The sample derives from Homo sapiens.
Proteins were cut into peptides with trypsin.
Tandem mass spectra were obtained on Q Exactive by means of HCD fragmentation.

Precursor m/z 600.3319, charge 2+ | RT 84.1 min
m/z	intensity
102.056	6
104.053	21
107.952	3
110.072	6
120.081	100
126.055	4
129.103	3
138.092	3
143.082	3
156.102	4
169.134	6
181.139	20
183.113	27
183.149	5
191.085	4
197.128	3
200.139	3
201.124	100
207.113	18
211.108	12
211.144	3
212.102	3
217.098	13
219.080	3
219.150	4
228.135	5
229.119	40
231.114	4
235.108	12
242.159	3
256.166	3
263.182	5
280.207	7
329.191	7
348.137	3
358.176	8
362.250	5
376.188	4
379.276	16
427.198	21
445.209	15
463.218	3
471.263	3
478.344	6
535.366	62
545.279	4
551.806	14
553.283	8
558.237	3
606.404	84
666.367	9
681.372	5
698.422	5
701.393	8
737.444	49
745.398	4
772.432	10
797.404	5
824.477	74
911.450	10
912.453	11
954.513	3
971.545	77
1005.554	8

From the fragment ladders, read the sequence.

Precursor (2+) at m/z 600.3319: neutral mass 1198.649 Da.

y ions, from the C-terminus, starting at water plus a proton (19.018):
y1 181.139: +162.121 = R(+6.02)
y2 280.207: +99.068 = V
y3 379.276: +99.069 = V
y4 478.344: +99.068 = V
y5 535.366: +57.022 = G
y6 606.404: +71.038 = A
y7 737.444: +131.040 = M
y8 824.477: +87.033 = S
y9 971.545: +147.068 = F
The last y ion falls 228.11 short of MH+, which corresponds to a gap that could be D + L/I, or E + V, or M + P

b series, reading in from the N-terminus, initial value a proton (1.007):
b2 229.119: +228.112 = a gap that could be D + L/I, or E + V, or M + P
b3 376.188: +147.069 = F
b4 463.218: +87.030 = S

Combined: {228.112}FSMAGVVVR[Label:13C(6)]. These steps give only the mass of each gap.

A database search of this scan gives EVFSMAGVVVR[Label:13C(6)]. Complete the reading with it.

Gap 228.112 -> EV (228.111)
The peptide's calculated mass is 1198.648 Da.

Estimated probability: 99%
Interpreted peaks:
102.056: a1
104.053: imm. M
120.081: imm. F
181.139: y1
191.085: SM-28 internal
201.124: a2
207.113: FS-28 internal
211.108: b2-18
217.098: FS-18 internal
219.080: SM internal
228.135: AGV internal
229.119: b2
235.108: FS internal
256.166: GVV internal
263.182: y2-17
280.207: y2
358.176: b3-18
362.250: y3-17
376.188: b3
379.276: y3
445.209: b4-18
463.218: b4
478.344: y4
535.366: y5
606.404: y6
737.444: y7
824.477: y8
954.513: y9-17
971.545: y9